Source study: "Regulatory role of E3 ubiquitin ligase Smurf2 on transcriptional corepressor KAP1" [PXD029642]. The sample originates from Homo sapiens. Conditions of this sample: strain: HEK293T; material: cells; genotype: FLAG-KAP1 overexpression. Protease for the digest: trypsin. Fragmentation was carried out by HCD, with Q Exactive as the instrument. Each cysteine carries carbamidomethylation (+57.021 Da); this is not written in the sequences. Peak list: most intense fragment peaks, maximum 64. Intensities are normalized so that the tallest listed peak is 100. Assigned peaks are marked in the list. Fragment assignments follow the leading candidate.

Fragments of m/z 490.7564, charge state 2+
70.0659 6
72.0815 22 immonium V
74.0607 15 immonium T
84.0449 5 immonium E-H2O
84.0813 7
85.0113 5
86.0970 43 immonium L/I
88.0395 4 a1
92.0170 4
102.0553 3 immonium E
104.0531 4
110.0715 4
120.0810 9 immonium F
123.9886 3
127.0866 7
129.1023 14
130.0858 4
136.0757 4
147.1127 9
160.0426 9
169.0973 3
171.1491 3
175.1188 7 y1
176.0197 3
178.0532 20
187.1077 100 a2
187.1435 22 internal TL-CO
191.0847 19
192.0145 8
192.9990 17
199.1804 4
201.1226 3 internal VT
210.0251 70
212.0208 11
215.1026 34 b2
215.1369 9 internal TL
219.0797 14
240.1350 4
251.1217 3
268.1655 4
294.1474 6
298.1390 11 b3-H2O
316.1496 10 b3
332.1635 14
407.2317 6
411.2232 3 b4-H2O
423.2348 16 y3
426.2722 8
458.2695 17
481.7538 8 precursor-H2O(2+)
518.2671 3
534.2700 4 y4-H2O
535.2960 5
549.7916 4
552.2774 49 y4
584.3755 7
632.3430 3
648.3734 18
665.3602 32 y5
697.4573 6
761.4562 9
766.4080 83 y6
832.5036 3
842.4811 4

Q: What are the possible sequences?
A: DVTLETFR - high, 99%
Probable co-eluting peptide: M[Oxidation]AILQIM[Oxidation]K [z=2] - y1 147.1127, b2 219.0797, y2 294.1474, b3 332.1635, y3 407.2317, y5 648.3734, y6 761.4562